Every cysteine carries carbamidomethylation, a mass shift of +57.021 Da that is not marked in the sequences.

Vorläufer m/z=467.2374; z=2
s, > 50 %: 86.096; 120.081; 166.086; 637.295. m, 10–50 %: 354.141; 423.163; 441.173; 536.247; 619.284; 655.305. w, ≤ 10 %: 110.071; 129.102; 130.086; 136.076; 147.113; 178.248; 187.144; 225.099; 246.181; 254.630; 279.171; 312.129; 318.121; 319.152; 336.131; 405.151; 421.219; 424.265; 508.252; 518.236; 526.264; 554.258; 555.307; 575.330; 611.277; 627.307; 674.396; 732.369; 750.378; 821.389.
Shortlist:
1. ESHSITIF [very strong, 99%]
Chemical formula: C42H64N10O14
Calculated mass: 932.4603 Da
Mass error: -0.1 ppm
Matched intensity: 81%
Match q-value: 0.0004
Order not fixed by the main ion series: E1-H3
Peak identities:
- 166.086: y1 +F
- 279.171: y2 +I
- 354.141: b3 +ESH
- 441.173: b4 +S
- 554.258: b5 +I
- 655.305: b6 +T
- 336.131: b3-H2O
- 423.163: b4-H2O
- 536.247: b5-H2O
- 637.295: b6-H2O
- 319.152: b6-H2O(2+)
- 750.378: b7-H2O
- 526.264: a5
- 627.307: a6
- 225.099: internal SH
- 312.129: internal SHS
- 86.096: immonium L/I
- 110.071: immonium H
- 120.081: immonium F

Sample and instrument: Material from Prevotella intermedia ATCC 25611 = DSM 20706 was analysed. The sample: strain: ATCC 25611. Enzyme: trypsin. Instrument = Orbitrap Fusion Lumos.